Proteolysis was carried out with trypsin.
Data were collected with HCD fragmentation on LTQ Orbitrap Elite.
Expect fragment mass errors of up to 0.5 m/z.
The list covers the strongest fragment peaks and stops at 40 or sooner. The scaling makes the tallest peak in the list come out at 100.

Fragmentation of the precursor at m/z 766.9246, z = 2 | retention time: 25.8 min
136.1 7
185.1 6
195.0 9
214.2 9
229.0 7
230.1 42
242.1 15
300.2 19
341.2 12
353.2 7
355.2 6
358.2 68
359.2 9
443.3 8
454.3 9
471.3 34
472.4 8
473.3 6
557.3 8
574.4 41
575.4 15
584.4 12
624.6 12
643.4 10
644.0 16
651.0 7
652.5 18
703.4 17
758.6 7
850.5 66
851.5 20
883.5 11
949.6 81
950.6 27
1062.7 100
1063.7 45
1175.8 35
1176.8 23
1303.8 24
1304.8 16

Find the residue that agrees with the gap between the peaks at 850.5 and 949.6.
The two peaks differ by 99.1; this matches valine (V), residue mass 99.1.

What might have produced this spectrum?
1. TQQIIVFEPSKSR (confidence 0.99)

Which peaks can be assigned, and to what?
230.1: b2, 341.2: b3-NH3, 358.2: b3, 359.2: b3+i, 443.3: a4, 454.3: b4-NH3, 471.3: b4, 472.4: b4+i, 557.3: y5-NH3, 574.4: y5, 575.4: y5+i, 584.4: b5, 652.5: y11²⁺, 703.4: y6, 850.5: y7, 851.5: y7+i, 949.6: y8, 950.6: y8+i, 1062.7: y9, 1063.7: y9+i, 1175.8: y10, 1176.8: y10+i, 1303.8: y11, 1304.8: y11+i

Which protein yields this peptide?
Peptidase C45 acyl-coenzyme A:6-aminopenicillanic acid acyl-transferase (Ccel_3232, B8I0W6, Ruminiclostridium cellulolyticum), residues 387 to 399.

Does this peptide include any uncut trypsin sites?
1 left uncut: after K11.

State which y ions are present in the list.
y5, y6, y7, y8, y9, y10 and y11.